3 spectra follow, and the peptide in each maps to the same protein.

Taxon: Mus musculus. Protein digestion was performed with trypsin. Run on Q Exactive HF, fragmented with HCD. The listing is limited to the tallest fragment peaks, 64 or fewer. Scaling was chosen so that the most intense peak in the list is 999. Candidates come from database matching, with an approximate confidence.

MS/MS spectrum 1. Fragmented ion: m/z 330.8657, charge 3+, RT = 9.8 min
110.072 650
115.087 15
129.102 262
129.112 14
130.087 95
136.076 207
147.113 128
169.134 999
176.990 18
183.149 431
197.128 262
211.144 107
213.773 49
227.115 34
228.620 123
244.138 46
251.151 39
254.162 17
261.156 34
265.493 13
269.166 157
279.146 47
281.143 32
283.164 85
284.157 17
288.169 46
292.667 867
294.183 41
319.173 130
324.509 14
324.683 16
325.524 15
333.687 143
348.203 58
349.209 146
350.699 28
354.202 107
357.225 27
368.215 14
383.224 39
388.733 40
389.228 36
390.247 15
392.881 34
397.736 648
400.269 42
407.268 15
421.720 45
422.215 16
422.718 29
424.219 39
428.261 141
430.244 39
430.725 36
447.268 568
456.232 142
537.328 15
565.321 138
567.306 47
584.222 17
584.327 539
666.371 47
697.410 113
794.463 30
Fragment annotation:
169.13: a2
292.67: y5 2+
110.07: Imm-H
397.74: y7 2+
447.27: y4
584.33: y5
183.15: internal-PI-CO
197.13: b2
129.10: y1-H2O
349.21: y6 2+
147.11: y1
697.41: y6
211.14: internal-PI
130.09: y1-NH3
348.20: internal-PIH
567.31: y5-NH3
294.18: b3
388.73: y7-H2O 2+
251.15: internal-IH
430.24: y4-NH3
794.46: y7
284.16: y5-NH3 2+
390.25: y3
407.27: b4
129.11: Imm-R
265.49: y7 3+
Best candidate: PVPIHGSRK, probability 99%

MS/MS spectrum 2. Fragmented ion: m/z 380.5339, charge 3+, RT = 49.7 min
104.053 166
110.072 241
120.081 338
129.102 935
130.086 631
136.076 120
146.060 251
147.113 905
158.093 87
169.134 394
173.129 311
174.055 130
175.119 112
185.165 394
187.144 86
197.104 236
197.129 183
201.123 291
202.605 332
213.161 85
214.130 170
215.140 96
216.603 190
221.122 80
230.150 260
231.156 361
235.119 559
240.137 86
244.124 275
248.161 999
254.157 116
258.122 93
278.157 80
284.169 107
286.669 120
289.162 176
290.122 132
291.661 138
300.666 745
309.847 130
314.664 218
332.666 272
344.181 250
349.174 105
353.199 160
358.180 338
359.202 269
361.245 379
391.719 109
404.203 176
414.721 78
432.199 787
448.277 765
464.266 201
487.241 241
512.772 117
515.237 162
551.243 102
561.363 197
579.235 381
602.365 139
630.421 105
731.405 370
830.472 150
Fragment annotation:
248.16: y2
129.10: y1-H2O
147.11: y1
432.20: b3
448.28: y4
130.09: y1-NH3
579.24: b4
361.25: y3
359.20: precursor-CH4SO 3+
230.15: y2-H2O
197.10: b2-NH3
561.36: y5
216.60: b3 2+
404.20: a3
214.13: b2
104.05: Imm-M
515.24: b4-CH4SO
290.12: b4 2+
551.24: a4
Best candidate: GRW[+31.9898]M[+15.9949]LSLTK, probability 90%

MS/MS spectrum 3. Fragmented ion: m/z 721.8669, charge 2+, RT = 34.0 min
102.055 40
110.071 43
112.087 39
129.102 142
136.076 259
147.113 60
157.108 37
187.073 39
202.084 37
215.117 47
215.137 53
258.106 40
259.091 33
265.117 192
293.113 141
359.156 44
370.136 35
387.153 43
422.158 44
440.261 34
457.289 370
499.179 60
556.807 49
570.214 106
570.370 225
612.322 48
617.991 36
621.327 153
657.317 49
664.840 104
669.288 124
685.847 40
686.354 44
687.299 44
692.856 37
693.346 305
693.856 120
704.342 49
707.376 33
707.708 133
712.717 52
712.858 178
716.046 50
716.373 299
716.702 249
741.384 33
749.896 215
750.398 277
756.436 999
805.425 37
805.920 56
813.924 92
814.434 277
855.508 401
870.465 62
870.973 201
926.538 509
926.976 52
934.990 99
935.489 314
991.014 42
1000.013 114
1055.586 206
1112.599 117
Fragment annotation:
756.44: y7
926.54: y9
855.51: y8
457.29: y4
693.35: y14 2+
570.37: y5
1055.59: y10
712.86: precursor-H2O 2+
621.33: y12 2+
129.10: y1-H2O
669.29: b8-H2O
1112.60: y11
570.21: b7-H2O
664.84: y13 2+
147.11: y1
499.18: b6-H2O
556.81: y11 2+
612.32: y12-H2O 2+
687.30: b8
387.15: internal-Q[+0.9840]GEA
102.06: Imm-E
258.11: internal-GEA
112.09: Imm-R-NH3
187.07: internal-Q[+0.9840]G
202.08: b3
370.14: b5-H2O
440.26: y4-NH3
Best candidate: GGSQ[+0.9840]GEAVGELPRGK, probability 99%

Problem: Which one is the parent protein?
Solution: 2',3'-cyclic-nucleotide 3'-phosphodiesterase (Cnp, P16330).

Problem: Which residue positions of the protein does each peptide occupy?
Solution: GGSQGEAVGELPRGK (356-370), GRWMLSLTK (377-385), PVPIHGSRK (402-410).

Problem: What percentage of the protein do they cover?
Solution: Sequence coverage is 8% (33 of 420 residues).